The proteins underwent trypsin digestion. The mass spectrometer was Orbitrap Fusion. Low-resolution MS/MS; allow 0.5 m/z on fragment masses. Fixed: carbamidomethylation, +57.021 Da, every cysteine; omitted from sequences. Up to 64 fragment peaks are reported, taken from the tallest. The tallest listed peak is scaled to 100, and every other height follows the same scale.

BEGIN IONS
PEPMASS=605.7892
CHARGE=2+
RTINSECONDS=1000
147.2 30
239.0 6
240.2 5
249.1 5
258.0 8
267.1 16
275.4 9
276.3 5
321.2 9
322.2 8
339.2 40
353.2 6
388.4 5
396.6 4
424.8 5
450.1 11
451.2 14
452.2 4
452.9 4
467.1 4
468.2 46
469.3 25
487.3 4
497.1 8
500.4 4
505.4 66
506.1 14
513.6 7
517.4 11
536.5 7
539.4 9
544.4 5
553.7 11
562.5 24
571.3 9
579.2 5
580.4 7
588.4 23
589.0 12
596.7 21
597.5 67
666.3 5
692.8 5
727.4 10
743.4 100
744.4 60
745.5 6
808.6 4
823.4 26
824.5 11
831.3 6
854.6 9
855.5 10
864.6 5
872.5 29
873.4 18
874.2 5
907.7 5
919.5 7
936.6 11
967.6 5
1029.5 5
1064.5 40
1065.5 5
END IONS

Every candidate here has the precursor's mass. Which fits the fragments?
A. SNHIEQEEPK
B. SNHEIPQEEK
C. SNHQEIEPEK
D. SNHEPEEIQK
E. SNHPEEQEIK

The answer is D, SNHEPEEIQK. Match counts for b and y ions: 8 for A, 9 for B, 11 for C, 13 for D and 8 for E.

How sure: 0.99
Peak identities: 147.2: y1 | 275.4: y2 | 321.2: b3-H2O | 339.2: b3 | 388.4: y3 | 450.1: b4-H2O | 451.2: b4-NH3 | 452.2: b4-NH3 M+1 | 468.2: b4 | 505.4: y8^2 | 517.4: y4 | 562.5: y9^2 | 596.7: precursor-H2O^2 | 666.3: a6 | 743.4: y6 | 744.4: y6 M+1 | 823.4: b7 | 824.5: b7 M+1 | 855.5: y7-NH3 | 872.5: y7 | 873.4: y7 M+1 | 919.5: b8-NH3 | 1064.5: b9 | 1065.5: b9 M+1